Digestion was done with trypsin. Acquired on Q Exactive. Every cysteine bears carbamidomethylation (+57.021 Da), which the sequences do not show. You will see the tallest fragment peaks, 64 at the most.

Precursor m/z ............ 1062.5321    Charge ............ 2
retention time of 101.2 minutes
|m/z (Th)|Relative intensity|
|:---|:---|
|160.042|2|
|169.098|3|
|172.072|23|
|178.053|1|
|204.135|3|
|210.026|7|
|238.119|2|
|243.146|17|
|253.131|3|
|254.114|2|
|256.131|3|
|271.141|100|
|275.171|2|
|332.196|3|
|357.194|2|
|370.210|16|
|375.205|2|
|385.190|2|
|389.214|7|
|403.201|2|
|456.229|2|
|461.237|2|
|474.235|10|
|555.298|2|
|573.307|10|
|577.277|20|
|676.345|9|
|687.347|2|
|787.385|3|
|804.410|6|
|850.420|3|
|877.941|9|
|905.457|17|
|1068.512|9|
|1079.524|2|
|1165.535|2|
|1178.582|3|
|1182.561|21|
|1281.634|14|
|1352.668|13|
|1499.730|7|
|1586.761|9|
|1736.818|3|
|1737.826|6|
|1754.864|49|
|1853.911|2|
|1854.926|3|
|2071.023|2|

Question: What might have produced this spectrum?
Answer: {"NGVVPASFAVNYTQVGMNAGK": "99%"}

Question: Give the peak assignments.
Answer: 169.098 [internal PA] | 172.072 [b2] | 204.135 [y2] | 238.119 [internal PAS-H2O] | 243.146 [a3] | 253.131 [b3-H2O] | 254.114 [b3-NH3] | 256.131 [internal PAS] | 271.141 [b3] | 275.171 [y3] | 370.210 [b4] | 389.214 [y4] | 403.201 [internal PASF] | 474.235 [internal PASFA] | 573.307 [internal PASFAV] | 577.277 [y6] | 676.345 [y7] | 787.385 [y8-NH3] | 804.410 [y8] | 877.941 [y17 2+] | 905.457 [y9] | 1068.512 [y10] | 1165.535 [y11-NH3] | 1182.561 [y11] | 1281.634 [y12] | 1352.668 [y13] | 1499.730 [y14] | 1586.761 [y15] | 1736.818 [y17-H2O] | 1737.826 [y17-NH3] | 1754.864 [y17] | 1853.911 [y18] | 1854.926 [y18 isotope]

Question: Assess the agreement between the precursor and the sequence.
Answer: Expected m/z 1062.5308; deviation +1.3 ppm.

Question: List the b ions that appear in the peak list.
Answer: b2, b3 and b4.

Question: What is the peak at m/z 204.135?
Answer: m/z 204.135 is due to y2, that is, the last 2 residues (GK), charge 1+.